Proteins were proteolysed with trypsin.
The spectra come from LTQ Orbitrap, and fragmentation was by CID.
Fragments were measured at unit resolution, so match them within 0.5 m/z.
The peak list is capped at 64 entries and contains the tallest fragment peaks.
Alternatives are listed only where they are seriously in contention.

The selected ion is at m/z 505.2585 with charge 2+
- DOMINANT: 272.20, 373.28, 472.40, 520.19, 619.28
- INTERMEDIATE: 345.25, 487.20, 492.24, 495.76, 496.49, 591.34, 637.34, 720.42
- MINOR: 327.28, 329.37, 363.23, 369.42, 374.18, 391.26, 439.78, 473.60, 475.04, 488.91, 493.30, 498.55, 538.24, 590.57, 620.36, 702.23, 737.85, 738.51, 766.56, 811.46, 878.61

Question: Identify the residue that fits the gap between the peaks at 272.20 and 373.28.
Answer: The difference is 101.08, which corresponds to threonine (T), residue mass 101.05.

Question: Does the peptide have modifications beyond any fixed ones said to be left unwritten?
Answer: No modification to report.

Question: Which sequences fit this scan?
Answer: EGGFFVTPR
Assignment confidence: very high, 99%
Lower-ranked matches: none

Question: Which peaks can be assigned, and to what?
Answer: {"272.20": "y2", "373.28": "y3", "374.18": "y3 iso1", "391.26": "b4", "472.40": "y4", "496.49": "p-H2O^2+", "520.19": "b5-H2O", "538.24": "b5", "619.28": "y5", "620.36": "y5 iso1", "637.34": "b6", "720.42": "b7-H2O"}

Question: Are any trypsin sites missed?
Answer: No, none.